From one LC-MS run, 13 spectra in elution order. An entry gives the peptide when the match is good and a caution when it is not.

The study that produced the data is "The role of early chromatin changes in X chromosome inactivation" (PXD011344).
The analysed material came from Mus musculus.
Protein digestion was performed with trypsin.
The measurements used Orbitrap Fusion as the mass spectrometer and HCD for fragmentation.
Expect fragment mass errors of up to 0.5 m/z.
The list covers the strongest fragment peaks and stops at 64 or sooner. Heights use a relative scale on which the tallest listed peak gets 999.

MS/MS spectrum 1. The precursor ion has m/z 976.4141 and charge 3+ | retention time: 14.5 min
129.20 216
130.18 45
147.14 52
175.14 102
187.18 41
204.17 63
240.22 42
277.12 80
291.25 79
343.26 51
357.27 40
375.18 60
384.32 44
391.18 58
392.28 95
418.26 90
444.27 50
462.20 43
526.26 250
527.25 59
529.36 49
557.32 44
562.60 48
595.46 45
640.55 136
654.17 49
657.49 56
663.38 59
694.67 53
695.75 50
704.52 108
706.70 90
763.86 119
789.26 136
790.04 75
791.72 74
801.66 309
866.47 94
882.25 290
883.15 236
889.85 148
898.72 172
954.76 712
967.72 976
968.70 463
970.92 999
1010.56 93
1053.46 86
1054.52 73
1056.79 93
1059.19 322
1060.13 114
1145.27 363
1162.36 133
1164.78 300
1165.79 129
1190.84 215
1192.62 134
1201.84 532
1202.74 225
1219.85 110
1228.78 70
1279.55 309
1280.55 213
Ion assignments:
| m/z | ion |
|---|---|
| 147.14 | y1+ |
| 204.17 | y2+ |
| 291.25 | y3+ |
| 392.28 | y4+ |
| 1053.46 | y10+ |
| 1279.55 | y12+ |
| 640.55 | y12++ |
| 704.52 | y13++ |
| 1059.19 | y19++ |
| 706.70 | y19+++ |
| 1145.27 | y21++ |
| 1201.84 | y22++ |
| 801.66 | y22+++ |
| 277.12 | b2+ |
| 391.18 | b3+ |
| 526.26 | b4+ |
| 129.20 | y1-H2O+ |
| 187.18 | y2-NH3+ |
| 1192.62 | y22-H2O++ |
| 527.25 | b4+ isotope |
| 1280.55 | y12+ isotope |
Match: M(ox)ENC(diox)LGDSRHEAEKPETSENTETSGK
Confidence: strong, 90%

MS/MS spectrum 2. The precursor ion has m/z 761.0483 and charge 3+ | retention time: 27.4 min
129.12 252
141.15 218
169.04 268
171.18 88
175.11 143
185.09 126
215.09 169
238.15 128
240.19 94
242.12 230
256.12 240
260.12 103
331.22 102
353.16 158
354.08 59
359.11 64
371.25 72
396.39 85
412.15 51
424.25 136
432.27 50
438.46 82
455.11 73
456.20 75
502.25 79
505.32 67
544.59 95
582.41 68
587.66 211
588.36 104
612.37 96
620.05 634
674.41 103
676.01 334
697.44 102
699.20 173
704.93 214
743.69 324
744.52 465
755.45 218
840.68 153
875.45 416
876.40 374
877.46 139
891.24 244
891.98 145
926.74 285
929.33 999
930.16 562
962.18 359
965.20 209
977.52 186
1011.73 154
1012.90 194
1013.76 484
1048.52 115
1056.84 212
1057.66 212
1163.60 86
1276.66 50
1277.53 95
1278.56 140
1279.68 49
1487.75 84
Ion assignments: none made
Match: no peptide assigned

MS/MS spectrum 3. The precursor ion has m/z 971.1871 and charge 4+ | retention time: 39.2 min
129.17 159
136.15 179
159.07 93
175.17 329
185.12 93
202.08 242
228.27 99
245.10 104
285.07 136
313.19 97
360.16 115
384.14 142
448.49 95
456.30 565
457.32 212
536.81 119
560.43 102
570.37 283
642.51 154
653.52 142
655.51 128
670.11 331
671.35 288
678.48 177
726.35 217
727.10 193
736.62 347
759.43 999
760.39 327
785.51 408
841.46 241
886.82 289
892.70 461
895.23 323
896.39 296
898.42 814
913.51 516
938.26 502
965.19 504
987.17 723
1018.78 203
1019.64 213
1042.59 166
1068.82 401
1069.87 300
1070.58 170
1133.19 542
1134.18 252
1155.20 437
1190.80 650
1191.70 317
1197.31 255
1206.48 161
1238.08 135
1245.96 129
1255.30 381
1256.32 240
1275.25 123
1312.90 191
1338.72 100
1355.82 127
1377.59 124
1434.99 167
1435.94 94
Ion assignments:
| m/z | ion |
|---|---|
| 175.17 | y1+ |
| 456.30 | y4+ |
| 570.37 | y5+ |
| 785.51 | y7+ |
| 913.51 | y8+ |
| 560.43 | b10++ |
| 987.17 | b17++ |
| 1068.82 | b18++ |
| 1133.19 | b19++ |
| 1190.80 | b20++ |
| 1255.30 | b21++ |
| 1312.90 | b22++ |
| 1434.99 | b24++ |
| 1070.58 | b27+++ |
| 678.48 | b6-NH3+ |
| 136.15 | immonium Y |
| 457.32 | y4+ isotope |
Match: SRVPVRAPQQYSEDEDDYEDEDEDVQNTNPAIR at M+2
Confidence: moderate, 70%
Other possibilities: SRVPVRAPQQ(deam)YSEDEDDYEDEDEDVQNTNPAIR at M+1 (very weak, 15%); SRVPVRAPQ(deam)QYSEDEDDYEDEDEDVQNTNPAIR at M+1 (very weak, 15%)

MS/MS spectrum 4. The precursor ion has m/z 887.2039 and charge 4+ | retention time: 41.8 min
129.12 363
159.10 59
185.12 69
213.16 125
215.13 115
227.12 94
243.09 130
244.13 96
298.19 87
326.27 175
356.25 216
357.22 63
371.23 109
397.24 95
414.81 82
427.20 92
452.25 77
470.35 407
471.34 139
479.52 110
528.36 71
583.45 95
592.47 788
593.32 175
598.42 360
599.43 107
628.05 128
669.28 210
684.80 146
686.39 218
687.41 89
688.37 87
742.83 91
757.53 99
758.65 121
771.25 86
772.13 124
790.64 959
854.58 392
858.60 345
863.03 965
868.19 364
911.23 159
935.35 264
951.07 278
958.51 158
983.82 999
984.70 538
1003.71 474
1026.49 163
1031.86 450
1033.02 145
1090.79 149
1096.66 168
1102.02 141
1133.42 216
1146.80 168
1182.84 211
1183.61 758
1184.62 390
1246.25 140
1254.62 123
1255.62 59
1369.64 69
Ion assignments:
| m/z | ion |
|---|---|
| 686.39 | y6+ |
| 757.53 | y7+ |
| 414.81 | y8++ |
| 479.52 | y9++ |
| 1183.61 | y11+ |
| 592.47 | y11++ |
| 790.64 | y15++ |
| 854.58 | y16++ |
| 1031.86 | y20++ |
| 1026.49 | y29+++ |
| 243.09 | b2+ |
| 371.23 | b3+ |
| 470.35 | b4+ |
| 598.42 | b5+ |
| 397.24 | b7++ |
| 742.83 | b13++ |
| 129.12 | y1-H2O+ |
| 227.12 | y2-NH3+ |
| 1369.64 | y26-NH3++ |
| 452.25 | b4-H2O+ |
| 958.51 | b9-H3PO4+ |
| 935.35 | b18-H3PO4++ |
| 1133.42 | b22-H3PO4++ |
| 215.13 | a2+ |
| 628.05 | b11++ or y12++ |
| 771.25 | b15-H3PO4++ or b14++ |
| 911.23 | y17++ or b17-H2O++ |
| 1102.02 | y31+++ or b31+++ |
| 1146.80 | y22++ or b21++ |
| 1254.62 | y12+ or b11+ |
| 863.03 | precursor-H3PO4++++ |
| 471.34 | b4+ isotope |
| 599.43 | b5+ isotope |
| 687.41 | y6+ isotope |
| 1184.62 | y11+ isotope |
Match: IEKVKPPPS(ph)PTTEGPSLQPDLAPEEAAGTQRPK
Confidence: strong, 85%
Other possibilities: IEKVKPPPSPT(ph)TEGPSLQPDLAPEEAAGTQRPK (very weak, 5%)

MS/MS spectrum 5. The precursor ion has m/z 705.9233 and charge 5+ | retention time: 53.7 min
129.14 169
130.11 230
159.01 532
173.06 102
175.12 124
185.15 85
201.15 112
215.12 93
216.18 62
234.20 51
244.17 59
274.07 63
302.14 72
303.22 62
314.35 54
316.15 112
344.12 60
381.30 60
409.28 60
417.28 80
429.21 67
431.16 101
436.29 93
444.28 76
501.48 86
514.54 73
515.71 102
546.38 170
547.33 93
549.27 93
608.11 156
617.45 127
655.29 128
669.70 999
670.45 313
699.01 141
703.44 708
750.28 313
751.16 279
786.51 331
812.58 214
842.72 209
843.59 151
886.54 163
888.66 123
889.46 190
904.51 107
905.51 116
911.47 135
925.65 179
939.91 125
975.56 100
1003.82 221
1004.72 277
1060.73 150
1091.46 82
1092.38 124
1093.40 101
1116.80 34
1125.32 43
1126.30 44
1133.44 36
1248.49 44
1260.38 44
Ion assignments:
| m/z | ion |
|---|---|
| 175.12 | y1+ |
| 1092.38 | y9+ |
| 786.51 | y14++ |
| 911.47 | y16++ |
| 608.11 | y16+++ |
| 939.91 | y17++ |
| 975.56 | y18++ |
| 669.70 | y19+++ |
| 1060.73 | y20++ |
| 1125.32 | y21++ |
| 750.28 | y21+++ |
| 812.58 | y22+++ |
| 889.46 | y24+++ |
| 201.15 | b2+ |
| 444.28 | b4+ |
| 1091.46 | b10+ |
| 1260.38 | b11-NH3+ |
| 173.06 | a2+ |
| 302.14 | a3+ |
| 159.01 | immonium W |
| 1093.40 | y9+ isotope |
Match: LSENNCSLDDWEIGAGHLSSSAFNSEKN(deam)ESKR
Confidence: very weak, 35%
Other possibilities: LSENNCSLDDWEIGAGHLSSSAFN(deam)SEKNESKR (very weak, 35%)

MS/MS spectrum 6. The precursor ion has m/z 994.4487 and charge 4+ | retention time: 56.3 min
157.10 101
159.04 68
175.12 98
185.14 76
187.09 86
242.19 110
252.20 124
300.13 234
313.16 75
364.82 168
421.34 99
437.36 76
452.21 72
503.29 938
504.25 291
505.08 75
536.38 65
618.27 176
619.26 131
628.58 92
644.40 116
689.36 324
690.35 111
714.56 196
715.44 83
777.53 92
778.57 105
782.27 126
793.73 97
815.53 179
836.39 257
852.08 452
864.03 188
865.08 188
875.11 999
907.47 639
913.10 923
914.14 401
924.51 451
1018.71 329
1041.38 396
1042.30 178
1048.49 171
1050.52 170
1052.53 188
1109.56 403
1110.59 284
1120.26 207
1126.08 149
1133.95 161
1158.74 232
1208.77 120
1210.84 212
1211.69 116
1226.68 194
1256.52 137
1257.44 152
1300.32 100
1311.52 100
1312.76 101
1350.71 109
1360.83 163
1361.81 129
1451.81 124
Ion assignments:
| m/z | ion |
|---|---|
| 175.12 | y1+ |
| 503.29 | y5+ |
| 252.20 | y5++ |
| 618.27 | y6+ |
| 689.36 | y7+ |
| 836.39 | y8+ |
| 1052.53 | y10+ |
| 1109.56 | y11+ |
| 1256.52 | y12+ |
| 185.14 | b2+ |
| 300.13 | b3+ |
| 793.73 | b14++ |
| 778.57 | b21+++ |
| 907.47 | b24+++ |
| 1048.49 | b10-H2O+ |
| 157.10 | a2+ or y1-H2O+ |
| 504.25 | y5+ isotope |
| 690.35 | y7+ isotope |
| 1110.59 | y11+ isotope |
Match: SPDPEMVPRGS(ph)PVRHSPPELSQEEFGESFADPGSSR
Confidence: very weak, 35%
Other possibilities: SPDPEMVPRGSPVRHS(ph)PPELSQEEFGESFADPGSSR (very weak, 20%); SPDPEMVPRGSPVRHSPPELS(ph)QEEFGESFADPGSSR (very weak, 15%)

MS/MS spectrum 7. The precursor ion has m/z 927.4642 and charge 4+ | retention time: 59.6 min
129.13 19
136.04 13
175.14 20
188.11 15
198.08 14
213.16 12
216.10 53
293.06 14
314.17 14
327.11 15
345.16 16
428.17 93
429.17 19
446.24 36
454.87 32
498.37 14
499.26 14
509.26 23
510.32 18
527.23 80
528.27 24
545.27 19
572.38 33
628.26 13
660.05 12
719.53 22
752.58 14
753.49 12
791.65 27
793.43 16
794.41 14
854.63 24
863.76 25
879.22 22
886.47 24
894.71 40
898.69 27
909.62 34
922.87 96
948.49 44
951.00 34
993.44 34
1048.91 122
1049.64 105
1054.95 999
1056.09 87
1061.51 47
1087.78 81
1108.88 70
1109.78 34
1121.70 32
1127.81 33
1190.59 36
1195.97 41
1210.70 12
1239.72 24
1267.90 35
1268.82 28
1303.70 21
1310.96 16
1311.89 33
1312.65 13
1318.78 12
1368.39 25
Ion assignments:
| m/z | ion |
|---|---|
| 175.14 | y1+ |
| 454.87 | y9++ |
| 1195.97 | y22++ |
| 1267.90 | y24++ |
| 1368.39 | y26++ |
| 993.44 | y28+++ |
| 1054.95 | y30+++ |
| 1087.78 | y31+++ |
| 216.10 | b2+ |
| 446.24 | b4+ |
| 428.17 | b4-H2O+ |
| 527.23 | b5-H2O+ |
| 1048.91 | y30-H2O+++ or y30-NH3+++ |
| 922.87 | precursor-H2O++++ |
| 429.17 | b4-H2O+ isotope |
Match: NTETVPSQNNSGSSSPVFNFRHPLLSPGGPQSPLR at M+1
Confidence: weak, 40%
Other possibilities: NTETVPSQNNSGSSSPVFN(deam)FRHPLLSPGGPQSPLR (very weak, 15%); NTETVPSQ(deam)NNSGSSSPVFNFRHPLLSPGGPQSPLR (very weak, 10%); NTETVPSQNNSGSSSPVFNFRHPLLSPGGPQ(deam)SPLR (very weak, 10%)

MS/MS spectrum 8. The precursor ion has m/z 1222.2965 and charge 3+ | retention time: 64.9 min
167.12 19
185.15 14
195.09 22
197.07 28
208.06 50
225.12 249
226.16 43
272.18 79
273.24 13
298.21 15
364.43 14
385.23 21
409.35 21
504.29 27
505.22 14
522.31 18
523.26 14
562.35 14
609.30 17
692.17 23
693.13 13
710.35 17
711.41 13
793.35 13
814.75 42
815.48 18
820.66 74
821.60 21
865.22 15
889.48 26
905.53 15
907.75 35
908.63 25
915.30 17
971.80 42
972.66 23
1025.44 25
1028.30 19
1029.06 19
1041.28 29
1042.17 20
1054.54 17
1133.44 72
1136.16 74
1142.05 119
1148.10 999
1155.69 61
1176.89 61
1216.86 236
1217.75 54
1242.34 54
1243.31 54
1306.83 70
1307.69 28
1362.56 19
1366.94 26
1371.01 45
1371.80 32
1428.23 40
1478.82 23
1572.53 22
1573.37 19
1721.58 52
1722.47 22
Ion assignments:
| m/z | ion |
|---|---|
| 272.18 | y2+ |
| 907.75 | y18++ |
| 1306.83 | y25++ |
| 1371.01 | y26++ |
| 1572.53 | y30++ |
| 225.12 | b2+ |
| 409.35 | b4+ |
| 522.31 | b5+ |
| 1142.05 | b22++ |
| 504.29 | b5-H2O+ |
| 197.07 | a2+ |
Match: SHPSLSTTNQQMSPIIQ(deam)SVGSTSSSPALLGIREPR
Confidence: very weak, 25%
Other possibilities: SHPSLSTTNQ(deam)QMSPIIQSVGSTSSSPALLGIREPR (very weak, 25%); SHPSLSTTN(deam)QQMSPIIQSVGSTSSSPALLGIREPR (very weak, 20%); SHPSLSTTNQQ(deam)MSPIIQSVGSTSSSPALLGIREPR (very weak, 15%)

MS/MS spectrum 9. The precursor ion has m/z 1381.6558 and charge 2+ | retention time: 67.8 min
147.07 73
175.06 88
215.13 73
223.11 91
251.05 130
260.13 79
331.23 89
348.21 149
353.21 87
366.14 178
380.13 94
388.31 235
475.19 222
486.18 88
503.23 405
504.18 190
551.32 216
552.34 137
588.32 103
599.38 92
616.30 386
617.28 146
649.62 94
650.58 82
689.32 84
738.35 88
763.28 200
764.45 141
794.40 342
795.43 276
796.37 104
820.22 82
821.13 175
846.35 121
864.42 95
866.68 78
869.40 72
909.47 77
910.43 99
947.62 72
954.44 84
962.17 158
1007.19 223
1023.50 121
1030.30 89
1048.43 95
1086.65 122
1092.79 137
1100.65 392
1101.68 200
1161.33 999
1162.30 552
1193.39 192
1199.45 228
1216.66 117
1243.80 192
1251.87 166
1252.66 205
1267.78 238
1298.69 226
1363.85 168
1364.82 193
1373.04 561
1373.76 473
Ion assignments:
| m/z | ion |
|---|---|
| 147.07 | y1+ |
| 260.13 | y2+ |
| 331.23 | y3+ |
| 388.31 | y4+ |
| 551.32 | y5+ |
| 794.40 | y7+ |
| 909.47 | y8+ |
| 1023.50 | y9+ |
| 1267.78 | y22++ |
| 366.14 | b3+ |
| 503.23 | b4+ |
| 616.30 | b5+ |
| 763.28 | b6+ |
| 864.42 | b7+ |
| 1216.66 | b21++ |
| 348.21 | b3-H2O+ |
| 486.18 | b4-NH3+ |
| 599.38 | b5-NH3+ |
| 846.35 | b7-H2O+ |
| 947.62 | b8-H2O+ |
| 1048.43 | b9-H2O+ |
| 475.19 | a4+ |
| 588.32 | a5+ |
| 1373.04 | precursor-H2O++ |
| 617.28 | b5+ isotope |
Match: NNHHLFTTTIN(deam)LNSMNDGWYGALK
Confidence: weak, 45%
Other possibilities: NNHHLFTTTINLN(deam)SMNDGWYGALK (very weak, 35%); NNHHLFTTTINLNSMN(deam)DGWYGALK (very weak, 5%)

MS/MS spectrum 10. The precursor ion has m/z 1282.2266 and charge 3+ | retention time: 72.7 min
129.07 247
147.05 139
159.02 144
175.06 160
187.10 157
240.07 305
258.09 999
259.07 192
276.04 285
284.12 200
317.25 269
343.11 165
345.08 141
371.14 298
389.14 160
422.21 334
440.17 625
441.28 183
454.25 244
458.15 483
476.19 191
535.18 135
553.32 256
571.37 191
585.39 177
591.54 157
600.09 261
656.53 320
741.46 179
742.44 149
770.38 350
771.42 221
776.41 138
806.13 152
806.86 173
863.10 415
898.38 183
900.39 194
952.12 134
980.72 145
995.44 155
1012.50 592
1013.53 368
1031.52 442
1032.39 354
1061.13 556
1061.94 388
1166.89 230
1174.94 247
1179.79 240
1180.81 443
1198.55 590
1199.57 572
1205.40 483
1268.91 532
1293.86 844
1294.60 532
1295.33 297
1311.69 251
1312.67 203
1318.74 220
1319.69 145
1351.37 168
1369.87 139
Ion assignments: none made
Match: no reliable match

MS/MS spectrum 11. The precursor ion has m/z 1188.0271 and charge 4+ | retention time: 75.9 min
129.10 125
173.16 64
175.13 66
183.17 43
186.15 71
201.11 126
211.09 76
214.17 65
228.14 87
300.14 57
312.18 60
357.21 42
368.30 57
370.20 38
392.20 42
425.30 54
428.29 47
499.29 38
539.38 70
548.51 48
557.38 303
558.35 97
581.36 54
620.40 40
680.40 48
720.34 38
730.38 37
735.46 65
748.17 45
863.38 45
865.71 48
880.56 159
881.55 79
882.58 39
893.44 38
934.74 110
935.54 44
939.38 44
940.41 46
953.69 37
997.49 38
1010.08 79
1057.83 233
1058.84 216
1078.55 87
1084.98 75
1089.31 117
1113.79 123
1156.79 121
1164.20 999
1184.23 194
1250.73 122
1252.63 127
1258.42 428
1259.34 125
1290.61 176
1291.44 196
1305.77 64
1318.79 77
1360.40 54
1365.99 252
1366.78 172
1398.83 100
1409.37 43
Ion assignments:
| m/z | ion |
|---|---|
| 175.13 | y1+ |
| 312.18 | y2+ |
| 425.30 | y3+ |
| 720.34 | y5+ |
| 1291.44 | y21++ |
| 1258.42 | y31+++ |
| 1290.61 | y32+++ |
| 201.11 | b2+ |
| 300.14 | b3+ |
| 428.29 | b4+ |
| 557.38 | b5+ |
| 880.56 | b8+ |
| 953.69 | b17++ |
| 735.46 | y6-H3PO4+ |
| 368.30 | y6-H3PO4++ |
| 997.49 | y8-H3PO4+ |
| 1078.55 | y8-NH3+ |
| 499.29 | y8-H3PO4++ |
| 183.17 | b2-H2O+ |
| 173.16 | a2+ |
| 1365.99 | y34+++ or y35-H3PO4+++ |
| 558.35 | b5+ isotope |
| 881.55 | b8+ isotope |
Match: TVVKEPLLPPDDDTRDNVYYYDEEGGGEEDQDFDLS(ph)QLHR
Confidence: strong, 85%

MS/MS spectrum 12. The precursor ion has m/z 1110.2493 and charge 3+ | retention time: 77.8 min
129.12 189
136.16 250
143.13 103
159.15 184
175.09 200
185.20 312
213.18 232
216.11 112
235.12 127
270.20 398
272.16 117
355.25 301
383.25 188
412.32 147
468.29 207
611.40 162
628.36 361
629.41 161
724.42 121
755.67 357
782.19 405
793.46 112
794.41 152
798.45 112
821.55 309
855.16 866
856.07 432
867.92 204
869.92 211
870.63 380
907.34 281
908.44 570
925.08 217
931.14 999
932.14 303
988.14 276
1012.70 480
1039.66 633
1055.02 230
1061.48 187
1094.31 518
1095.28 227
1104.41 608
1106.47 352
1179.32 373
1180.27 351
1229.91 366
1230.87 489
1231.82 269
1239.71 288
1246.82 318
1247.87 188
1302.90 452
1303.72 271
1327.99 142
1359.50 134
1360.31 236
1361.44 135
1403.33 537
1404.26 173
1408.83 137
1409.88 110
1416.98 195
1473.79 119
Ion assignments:
| m/z | ion |
|---|---|
| 412.32 | y3+ |
| 798.45 | y7+ |
| 755.67 | y13++ |
| 867.92 | y15++ |
| 1302.90 | y22++ |
| 1416.98 | y24++ |
| 213.18 | b2+ |
| 270.20 | b3+ |
| 383.25 | b4+ |
| 611.40 | b6+ |
| 724.42 | b7+ |
| 1061.48 | b28+++ |
| 129.12 | y1-H2O+ |
| 185.20 | a2+ |
| 1359.50 | y23++ or b24++ |
Match: LVGILDILDEENRLPQPSDQHFTSVVHQK at M+1
Confidence: weak, 60%
Other possibilities: LVGILDILDEEN(deam)RLPQPSDQHFTSVVHQK (very weak, 15%); LVGILDILDEENRLPQPSDQ(deam)HFTSVVHQK (very weak, 5%); LVGILDILDEENRLPQ(deam)PSDQHFTSVVHQK (very weak, 5%)

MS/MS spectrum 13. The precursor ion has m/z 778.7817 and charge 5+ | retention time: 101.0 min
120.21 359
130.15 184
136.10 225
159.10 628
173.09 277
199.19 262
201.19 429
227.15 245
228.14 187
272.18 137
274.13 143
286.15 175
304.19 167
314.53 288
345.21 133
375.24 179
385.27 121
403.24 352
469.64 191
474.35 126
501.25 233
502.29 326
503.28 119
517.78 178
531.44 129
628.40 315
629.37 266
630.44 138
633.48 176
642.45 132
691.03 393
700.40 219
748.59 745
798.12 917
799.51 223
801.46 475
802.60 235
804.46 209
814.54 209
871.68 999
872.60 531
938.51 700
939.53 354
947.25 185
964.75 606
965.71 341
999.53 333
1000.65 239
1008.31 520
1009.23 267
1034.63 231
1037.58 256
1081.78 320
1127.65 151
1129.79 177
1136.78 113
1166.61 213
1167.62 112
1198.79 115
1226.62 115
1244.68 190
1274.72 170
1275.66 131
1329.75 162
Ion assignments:
| m/z | ion |
|---|---|
| 272.18 | y2+ |
| 501.25 | y4+ |
| 629.37 | y5+ |
| 700.40 | y6+ |
| 801.46 | y7+ |
| 938.51 | y8+ |
| 1037.58 | y9+ |
| 1166.61 | y10+ |
| 633.48 | y11++ |
| 691.03 | y12++ |
| 748.59 | y13++ |
| 798.12 | y14++ |
| 871.68 | y15++ |
| 964.75 | y16++ |
| 1008.31 | y17++ |
| 1081.78 | y18++ |
| 201.19 | b2+ |
| 304.19 | b3+ |
| 403.24 | b4+ |
| 502.29 | b5+ |
| 1274.72 | b12+ |
| 1136.78 | y19-H2O++ |
| 286.15 | b3-H2O+ |
| 385.27 | b4-H2O+ |
| 173.09 | a2+ |
| 375.24 | a4+ |
| 474.35 | a5+ |
| 120.21 | immonium F |
| 159.10 | immonium W |
| 503.28 | b5+ isotope |
| 630.44 | y5+ isotope |
| 802.60 | y7+ isotope |
| 939.53 | y8+ isotope |
| 1167.62 | y10+ isotope |
| 1275.66 | b12+ isotope |
Match: VTCVVVDISKDDPEVQFSWFVDDVEVHTAQTQPR at M+1
Confidence: strong, 90%